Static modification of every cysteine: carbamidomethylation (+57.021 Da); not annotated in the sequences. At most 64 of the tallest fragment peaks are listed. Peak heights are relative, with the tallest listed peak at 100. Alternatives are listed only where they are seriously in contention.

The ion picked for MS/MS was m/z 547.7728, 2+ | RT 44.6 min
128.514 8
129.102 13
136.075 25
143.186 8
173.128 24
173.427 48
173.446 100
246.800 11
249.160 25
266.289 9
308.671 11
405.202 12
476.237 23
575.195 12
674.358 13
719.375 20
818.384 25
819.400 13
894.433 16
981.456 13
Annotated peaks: y(1)-18 = 129.102 | Imm-Y = 136.075 | a(2) = 249.160 | y(3) = 405.202 | y(4) = 476.237 | y(7) = 818.384 | b(7) = 819.400 | y(8) = 981.456
Call: LYNEVAEEK - 0.99
PTMs: none; Chemical formula: C48H75N11O18; Calculated mass: 1093.5292 Da; Precursor mass error: +1.7 ppm; Bonds covered: 5 of 8; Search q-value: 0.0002; Order not fixed by the main ion series: N3-V5, E8-K9

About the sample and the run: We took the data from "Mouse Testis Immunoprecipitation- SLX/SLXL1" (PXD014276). organism=Mus musculus. Sample conditions: material: testis lysate; treatment: SLX/SLXL1 antibody immunoprecipitation. Proteins were cut into peptides with trypsin. Tandem mass spectra were obtained by HCD.